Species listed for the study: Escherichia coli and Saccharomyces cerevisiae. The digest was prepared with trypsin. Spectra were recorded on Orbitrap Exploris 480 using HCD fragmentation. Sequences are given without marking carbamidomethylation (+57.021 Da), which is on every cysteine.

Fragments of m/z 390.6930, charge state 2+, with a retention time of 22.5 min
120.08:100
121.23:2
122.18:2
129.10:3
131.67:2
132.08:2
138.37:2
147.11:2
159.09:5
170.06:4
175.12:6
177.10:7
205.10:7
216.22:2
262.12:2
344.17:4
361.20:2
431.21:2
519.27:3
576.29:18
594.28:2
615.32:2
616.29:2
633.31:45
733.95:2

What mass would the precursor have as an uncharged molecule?
779.371 Da; that is (m/z − 1.00728) times 2.

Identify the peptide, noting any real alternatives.
FGGSAWR
Conf.: 0.98

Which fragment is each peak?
{"120.08": "imm F", "633.31": "y6", "576.29": "y5", "177.10": "a2", "205.10": "b2", "175.12": "y1", "159.09": "imm W", "344.17": "y2-NH3", "519.27": "y4", "361.20": "y2", "616.29": "y6-NH3", "262.12": "b3"}

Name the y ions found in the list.
y1, y2, y4, y5 and y6.